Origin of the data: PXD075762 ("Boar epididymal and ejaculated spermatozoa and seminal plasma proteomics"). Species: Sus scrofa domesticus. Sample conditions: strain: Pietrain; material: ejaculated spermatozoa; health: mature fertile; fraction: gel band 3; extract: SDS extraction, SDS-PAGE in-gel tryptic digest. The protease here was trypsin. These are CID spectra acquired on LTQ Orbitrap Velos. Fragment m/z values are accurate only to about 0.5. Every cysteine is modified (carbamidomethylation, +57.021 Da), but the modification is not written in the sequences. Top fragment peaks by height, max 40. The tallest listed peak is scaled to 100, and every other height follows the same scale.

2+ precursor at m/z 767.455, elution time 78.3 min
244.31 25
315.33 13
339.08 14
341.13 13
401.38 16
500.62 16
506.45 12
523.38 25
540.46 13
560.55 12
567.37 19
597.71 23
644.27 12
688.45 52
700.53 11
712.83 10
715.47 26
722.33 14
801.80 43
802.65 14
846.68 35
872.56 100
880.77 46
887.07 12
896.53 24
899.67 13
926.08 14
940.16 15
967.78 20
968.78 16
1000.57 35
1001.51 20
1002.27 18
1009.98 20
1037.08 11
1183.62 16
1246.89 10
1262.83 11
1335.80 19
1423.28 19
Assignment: (-17.03)-QVLPLKALPFEAPK [firm, 99%]
Mods: cyclisation to pyroglutamate on the N-terminus
Theoretical neutral mass: 1532.8967 Da
Share of listed intensity explained: 47%
Bond coverage: 6 of 13
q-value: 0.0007
Precursor neutral mass: 1532.895 Da
Residues whose order the peaks leave open: Q1-L5, P9-E11, P13-K14
Annotation:
y2 244.31
y3 315.33
y7(2+) 401.38
a5 506.45
y6 688.45
b7-H2O 715.47
y7 801.80
y7 iso1 802.65
b8 846.68
y8 872.56
y9 1000.57
y9 iso1 1001.51
a12 1262.83